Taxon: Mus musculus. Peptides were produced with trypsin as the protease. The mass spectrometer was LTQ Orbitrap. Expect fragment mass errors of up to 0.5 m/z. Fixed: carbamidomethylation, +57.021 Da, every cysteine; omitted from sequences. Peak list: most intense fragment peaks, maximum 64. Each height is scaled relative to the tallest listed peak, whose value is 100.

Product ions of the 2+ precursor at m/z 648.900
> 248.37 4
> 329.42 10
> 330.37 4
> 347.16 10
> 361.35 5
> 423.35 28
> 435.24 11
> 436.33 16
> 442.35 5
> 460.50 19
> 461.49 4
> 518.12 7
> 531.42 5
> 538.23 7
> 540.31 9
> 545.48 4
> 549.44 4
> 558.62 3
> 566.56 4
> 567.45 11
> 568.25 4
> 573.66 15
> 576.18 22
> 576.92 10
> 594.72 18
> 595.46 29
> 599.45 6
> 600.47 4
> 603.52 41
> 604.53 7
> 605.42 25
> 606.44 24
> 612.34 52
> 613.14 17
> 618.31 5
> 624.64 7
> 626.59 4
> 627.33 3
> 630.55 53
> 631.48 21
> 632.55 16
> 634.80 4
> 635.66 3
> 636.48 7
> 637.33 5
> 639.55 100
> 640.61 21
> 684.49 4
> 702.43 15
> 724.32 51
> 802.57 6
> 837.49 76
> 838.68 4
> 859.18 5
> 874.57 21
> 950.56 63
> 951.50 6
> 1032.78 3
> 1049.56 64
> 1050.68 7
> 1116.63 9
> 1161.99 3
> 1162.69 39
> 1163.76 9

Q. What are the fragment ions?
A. 423.35 is y3 +LER(+6.02); 538.23 is y4 +D; 595.46 is y5 +G; 724.32 is y6 +E; 837.49 is y7 +I; 950.56 is y8 +I; 1049.56 is y9 +V; 1162.69 is y10 +L; 248.37 is b2 +K(+6.02)L; 347.16 is b3 +V; 460.50 is b4 +I; 573.66 is b5 +I; 702.43 is b6 +E; 874.57 is b8 +GD; 1116.63 is b10 +LE; 329.42 is b3-H2O; 442.35 is b4-H2O; 684.49 is b6-H2O; 545.48 is a5; 639.55 is p-H2O++; 461.49 is b4 iso1; 838.68 is y7 iso1; 951.50 is y8 iso1; 1050.68 is y9 iso1; 1163.76 is y10 iso1

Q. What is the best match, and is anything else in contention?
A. K(+6.02)LVIIEGDLER(+6.02) (0.99)

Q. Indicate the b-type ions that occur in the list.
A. b2, b3, b4, b5, b6, b8 and b10.

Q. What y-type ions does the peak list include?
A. y3, y4, y5, y6, y7, y8, y9 and y10.

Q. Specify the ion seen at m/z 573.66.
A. Peak m/z 573.66 -> b5: the first 5 residues (KLVII), charge 1+.

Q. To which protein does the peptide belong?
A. Tropomyosin alpha-3 chain (Tpm3, P21107), residues 169 to 179; it is shared, with other genes numbering 1.